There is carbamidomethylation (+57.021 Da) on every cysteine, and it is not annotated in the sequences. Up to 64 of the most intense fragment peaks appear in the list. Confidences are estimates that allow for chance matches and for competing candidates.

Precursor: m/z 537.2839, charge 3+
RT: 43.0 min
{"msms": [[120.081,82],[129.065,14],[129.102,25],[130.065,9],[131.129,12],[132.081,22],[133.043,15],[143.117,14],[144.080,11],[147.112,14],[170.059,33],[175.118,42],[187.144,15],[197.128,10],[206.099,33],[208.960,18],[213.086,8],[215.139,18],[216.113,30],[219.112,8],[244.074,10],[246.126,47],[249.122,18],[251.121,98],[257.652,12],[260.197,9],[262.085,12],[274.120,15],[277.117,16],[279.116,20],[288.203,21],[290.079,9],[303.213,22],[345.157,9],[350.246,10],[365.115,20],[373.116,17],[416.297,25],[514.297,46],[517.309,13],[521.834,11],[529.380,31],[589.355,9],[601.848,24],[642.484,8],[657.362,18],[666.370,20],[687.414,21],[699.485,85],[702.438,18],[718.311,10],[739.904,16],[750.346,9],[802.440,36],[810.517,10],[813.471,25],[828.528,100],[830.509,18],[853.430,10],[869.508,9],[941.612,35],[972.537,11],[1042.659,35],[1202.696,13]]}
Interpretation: MFECTIEGLLLKR, probability 99%
Chemical formula: C71H120N18O20S2 | Calculated mass: 1608.8368 Da | Explained intensity: 56% | Bonds covered: 11 of 12 | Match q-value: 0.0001 | From protein: DNA sliding clamp PCNA (TGGT1_320110, A0A125YZR7) | Protein's organism: Toxoplasma gondii | Order not fixed by the main ion series: G8-L9
Fragment assignments: 828.528 (y(7)+), 251.121 (a(2)+), 699.485 (y(6)+), 120.081 (immonium F), 175.118 (y(1)+), 1042.659 (y(9)+), 941.612 (y(8)+), 529.380 (y(4)+), 416.297 (y(3)+), 601.848 (y(10)++), 303.213 (y(2)+), 666.370 (y(11)++), 279.116 (b(2)+), 657.362 (y(11)-H2O++), 249.122 (int. FE-CO), 215.139 (int. TI), 739.904 (y(12)++), 277.117 (int. FE), 133.043 (immonium C(cam)), 187.144 (int. TI-CO), 1202.696 (y(10)+), 262.085 (int. CT), 521.834 (y(9)++), 244.074 (int. CT-H2O), 197.128 (int. TI-H2O), 810.517 (y(7)-H2O+), 350.246 (y(6)++), 290.079 (int. EC)

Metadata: Derived from Toxoplasma gondii GT1. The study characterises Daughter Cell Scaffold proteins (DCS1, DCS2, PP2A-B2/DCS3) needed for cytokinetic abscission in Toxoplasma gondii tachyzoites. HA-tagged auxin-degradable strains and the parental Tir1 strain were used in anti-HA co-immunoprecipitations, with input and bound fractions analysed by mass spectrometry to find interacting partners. Sample details: material: tachyzoites. For digestion, trypsin was used. The instrument in this experiment was Q Exactive.